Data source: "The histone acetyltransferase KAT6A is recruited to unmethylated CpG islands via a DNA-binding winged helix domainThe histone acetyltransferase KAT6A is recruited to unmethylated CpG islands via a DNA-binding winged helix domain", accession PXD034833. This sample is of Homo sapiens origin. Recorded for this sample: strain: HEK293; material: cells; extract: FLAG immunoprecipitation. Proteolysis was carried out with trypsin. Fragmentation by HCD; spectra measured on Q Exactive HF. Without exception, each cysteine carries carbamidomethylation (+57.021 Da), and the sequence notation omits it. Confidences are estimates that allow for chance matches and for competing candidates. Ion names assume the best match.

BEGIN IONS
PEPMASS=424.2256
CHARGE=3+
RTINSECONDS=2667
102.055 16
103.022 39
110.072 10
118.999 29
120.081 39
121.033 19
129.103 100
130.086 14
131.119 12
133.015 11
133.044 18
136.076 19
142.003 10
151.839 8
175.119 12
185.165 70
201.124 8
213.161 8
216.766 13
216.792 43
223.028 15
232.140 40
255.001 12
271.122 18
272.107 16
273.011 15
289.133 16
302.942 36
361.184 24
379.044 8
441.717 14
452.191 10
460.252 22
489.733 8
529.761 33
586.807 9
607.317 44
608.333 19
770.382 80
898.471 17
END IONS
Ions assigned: 770.382 = y6; 185.165 = a2; 607.317 = y5; 232.140 = y2; 120.081 = F immonium; 529.761 = y8²⁺; 361.184 = y3; 460.252 = y4; 136.076 = Y immonium; 133.044 = C(cam) immonium; 898.471 = y7; 289.133 = int(CK); 102.055 = E immonium; 175.119 = y1; 213.161 = b2
Possible identities:
1. VICKYFVEGR, very strong, 99%
Modifications: only the fixed ones | Precursor error: +0.8 ppm | Matched intensity: 48% | Backbone bonds with an ion: 8 of 9 | Protein: Zinc finger CCCH domain-containing protein 4 (ZC3H4, Q9UPT8) | Location: 394-403 | Taxon: Homo sapiens